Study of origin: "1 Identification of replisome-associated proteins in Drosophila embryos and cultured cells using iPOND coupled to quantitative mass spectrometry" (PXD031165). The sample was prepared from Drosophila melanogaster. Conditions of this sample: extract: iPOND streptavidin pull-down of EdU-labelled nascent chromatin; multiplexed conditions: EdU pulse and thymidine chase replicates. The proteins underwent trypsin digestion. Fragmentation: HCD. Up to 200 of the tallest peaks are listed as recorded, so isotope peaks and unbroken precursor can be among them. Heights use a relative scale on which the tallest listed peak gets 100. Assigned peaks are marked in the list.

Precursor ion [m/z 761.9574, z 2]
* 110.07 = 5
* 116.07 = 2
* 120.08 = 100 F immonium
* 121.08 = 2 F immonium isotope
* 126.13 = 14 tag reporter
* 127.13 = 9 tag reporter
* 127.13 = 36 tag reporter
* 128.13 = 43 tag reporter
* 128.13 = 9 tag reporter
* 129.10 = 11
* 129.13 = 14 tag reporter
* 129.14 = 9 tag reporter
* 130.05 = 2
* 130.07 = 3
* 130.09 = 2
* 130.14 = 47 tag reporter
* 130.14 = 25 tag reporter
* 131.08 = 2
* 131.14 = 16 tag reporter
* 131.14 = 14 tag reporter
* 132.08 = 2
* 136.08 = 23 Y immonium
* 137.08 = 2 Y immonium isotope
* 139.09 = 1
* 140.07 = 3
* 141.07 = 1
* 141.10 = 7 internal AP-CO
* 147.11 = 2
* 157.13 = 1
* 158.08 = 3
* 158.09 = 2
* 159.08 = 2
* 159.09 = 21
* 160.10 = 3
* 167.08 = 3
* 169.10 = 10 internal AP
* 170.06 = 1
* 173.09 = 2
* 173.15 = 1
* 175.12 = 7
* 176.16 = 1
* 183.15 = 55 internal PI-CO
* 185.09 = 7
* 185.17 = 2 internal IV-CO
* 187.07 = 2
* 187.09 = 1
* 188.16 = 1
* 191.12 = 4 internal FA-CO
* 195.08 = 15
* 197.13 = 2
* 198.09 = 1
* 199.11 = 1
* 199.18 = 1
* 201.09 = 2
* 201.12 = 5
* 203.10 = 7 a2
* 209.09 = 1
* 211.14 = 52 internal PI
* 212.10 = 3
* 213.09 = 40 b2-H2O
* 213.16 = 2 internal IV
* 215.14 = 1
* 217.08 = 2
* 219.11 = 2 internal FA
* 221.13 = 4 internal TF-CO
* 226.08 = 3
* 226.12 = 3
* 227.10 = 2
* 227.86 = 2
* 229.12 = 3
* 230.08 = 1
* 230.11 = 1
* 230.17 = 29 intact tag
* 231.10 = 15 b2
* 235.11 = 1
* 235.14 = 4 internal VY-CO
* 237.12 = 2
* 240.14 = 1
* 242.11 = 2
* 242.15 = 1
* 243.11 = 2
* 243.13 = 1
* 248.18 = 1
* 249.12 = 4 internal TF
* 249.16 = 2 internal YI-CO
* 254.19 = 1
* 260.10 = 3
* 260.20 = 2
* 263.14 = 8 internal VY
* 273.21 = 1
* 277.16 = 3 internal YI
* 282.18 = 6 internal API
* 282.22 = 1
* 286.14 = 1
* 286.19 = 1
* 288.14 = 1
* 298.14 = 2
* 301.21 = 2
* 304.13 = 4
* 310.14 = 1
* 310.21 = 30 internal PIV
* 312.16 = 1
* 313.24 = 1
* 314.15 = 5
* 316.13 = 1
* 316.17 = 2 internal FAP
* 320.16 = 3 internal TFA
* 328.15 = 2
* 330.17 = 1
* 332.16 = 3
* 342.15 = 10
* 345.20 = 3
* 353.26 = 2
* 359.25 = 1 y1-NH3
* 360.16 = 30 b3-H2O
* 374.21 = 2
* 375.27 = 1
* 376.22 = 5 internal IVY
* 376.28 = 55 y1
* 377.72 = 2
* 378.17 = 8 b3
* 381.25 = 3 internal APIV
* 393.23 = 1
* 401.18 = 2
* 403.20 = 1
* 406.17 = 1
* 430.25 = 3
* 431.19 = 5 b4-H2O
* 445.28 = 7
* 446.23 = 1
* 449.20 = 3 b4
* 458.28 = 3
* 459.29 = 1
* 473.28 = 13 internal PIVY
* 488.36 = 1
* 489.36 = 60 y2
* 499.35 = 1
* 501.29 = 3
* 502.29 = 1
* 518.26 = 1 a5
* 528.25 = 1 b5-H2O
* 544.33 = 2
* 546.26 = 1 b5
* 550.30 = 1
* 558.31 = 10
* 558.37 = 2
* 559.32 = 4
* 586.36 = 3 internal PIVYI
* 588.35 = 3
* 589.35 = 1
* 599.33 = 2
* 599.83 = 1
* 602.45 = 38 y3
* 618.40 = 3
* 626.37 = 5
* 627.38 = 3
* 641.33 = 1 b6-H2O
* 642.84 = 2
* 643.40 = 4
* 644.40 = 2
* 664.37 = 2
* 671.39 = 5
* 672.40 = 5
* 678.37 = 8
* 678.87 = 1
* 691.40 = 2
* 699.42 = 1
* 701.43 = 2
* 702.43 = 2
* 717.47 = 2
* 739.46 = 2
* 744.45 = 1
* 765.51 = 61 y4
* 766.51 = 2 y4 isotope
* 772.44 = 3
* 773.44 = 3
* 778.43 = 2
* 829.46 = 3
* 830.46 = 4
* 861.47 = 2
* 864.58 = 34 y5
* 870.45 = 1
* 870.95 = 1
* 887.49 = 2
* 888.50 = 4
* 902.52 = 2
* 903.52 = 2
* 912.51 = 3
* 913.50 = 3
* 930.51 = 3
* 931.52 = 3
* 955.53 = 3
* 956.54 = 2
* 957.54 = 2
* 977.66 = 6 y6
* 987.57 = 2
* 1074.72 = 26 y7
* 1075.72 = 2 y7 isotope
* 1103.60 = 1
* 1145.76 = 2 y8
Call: ETFAPIVYILK[+229.1629] (prob. 99%)
Theoretical neutral mass: 1521.9010 Da; Precursor mass error: -0.5 ppm; Cleavages seen: 9 of 10; Protein's organism: Drosophila melanogaster; Neutral mass: 1521.900 Da; Stretches of unproven order: E1-T2